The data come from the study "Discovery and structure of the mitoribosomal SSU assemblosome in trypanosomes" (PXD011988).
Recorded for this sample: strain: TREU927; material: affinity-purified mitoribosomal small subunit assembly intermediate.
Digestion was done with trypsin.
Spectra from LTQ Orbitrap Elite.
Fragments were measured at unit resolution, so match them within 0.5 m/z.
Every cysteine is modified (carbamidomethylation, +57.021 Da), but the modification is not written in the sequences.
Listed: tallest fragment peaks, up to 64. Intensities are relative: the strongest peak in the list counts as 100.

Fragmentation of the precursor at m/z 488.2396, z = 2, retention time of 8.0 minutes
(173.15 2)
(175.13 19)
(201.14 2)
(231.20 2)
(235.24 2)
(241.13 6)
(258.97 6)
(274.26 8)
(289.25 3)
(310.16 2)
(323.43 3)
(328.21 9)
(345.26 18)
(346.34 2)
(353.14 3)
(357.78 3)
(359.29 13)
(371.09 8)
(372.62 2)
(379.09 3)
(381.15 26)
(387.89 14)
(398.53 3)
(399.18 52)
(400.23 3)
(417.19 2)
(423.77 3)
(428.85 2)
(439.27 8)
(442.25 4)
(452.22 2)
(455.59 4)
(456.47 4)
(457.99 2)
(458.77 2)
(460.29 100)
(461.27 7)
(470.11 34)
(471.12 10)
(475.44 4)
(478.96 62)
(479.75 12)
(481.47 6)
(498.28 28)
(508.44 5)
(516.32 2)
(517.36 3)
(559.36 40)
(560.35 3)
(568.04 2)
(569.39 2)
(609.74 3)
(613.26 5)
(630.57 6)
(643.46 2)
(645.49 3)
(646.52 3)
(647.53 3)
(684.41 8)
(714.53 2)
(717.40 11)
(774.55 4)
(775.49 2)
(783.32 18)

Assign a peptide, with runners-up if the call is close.
1) EESAVDAVR - 99%

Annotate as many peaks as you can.
175.13 y1 +R; 274.26 y2 +V; 345.26 y3 +A; 460.29 y4 +D; 559.36 y5 +V; 717.40 y7 +SA; 359.29 y7²⁺; 417.19 b4; 516.32 b5 +V; 442.25 y4-H2O; 241.13 b2-H2O; 399.18 b4-H2O; 498.28 b5-H2O; 613.26 b6-H2O; 684.41 b7-H2O; 783.32 b8-H2O; 231.20 a2; 328.21 y3-NH3 or b3-H2O; 478.96 p-H2O²⁺; 400.23 b4-H2O isotope; 461.27 y4 isotope; 560.35 y5 isotope

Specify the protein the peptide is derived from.
Polyadenylate-binding protein (Tb09.211.2150, Q38DU2), residues 146 to 154.

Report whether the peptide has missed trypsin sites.
No.